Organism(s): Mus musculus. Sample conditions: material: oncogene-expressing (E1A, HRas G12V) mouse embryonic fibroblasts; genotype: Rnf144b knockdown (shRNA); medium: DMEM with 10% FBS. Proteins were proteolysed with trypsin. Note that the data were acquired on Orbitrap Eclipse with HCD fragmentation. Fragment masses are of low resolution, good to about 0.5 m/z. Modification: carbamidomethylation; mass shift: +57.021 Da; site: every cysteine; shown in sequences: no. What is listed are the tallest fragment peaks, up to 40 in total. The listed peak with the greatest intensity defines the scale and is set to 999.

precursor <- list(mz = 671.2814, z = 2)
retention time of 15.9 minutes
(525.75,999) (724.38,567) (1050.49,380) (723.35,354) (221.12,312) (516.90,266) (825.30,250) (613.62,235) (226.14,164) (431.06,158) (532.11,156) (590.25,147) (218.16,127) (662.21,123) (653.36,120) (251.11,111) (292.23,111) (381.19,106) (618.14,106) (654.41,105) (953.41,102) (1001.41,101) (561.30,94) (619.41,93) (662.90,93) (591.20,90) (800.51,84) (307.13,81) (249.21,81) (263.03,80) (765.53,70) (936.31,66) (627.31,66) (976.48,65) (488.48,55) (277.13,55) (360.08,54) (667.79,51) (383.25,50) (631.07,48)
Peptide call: YGAPQTCEQCK [99%]
Modified residues: only the fixed ones; Chemical formula: C54H84N16O20S2; Calculated monoisotopic mass: 1340.5489 Da; Precursor mass error: -0.5 ppm; Bond coverage: 6 of 10; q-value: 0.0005; Neutral mass: 1340.548 Da
Peak labels: 221.12 [b2], 292.23 [b3], 307.13 [y2], 525.75 [y8²⁺], 561.30 [y9²⁺], 590.25 [y10²⁺ or a6], 618.14 [b6], 662.21 [p-H2O²⁺], 724.38 [y5], 825.30 [y6], 936.31 [y7-NH3], 953.41 [y7], 1050.49 [y8]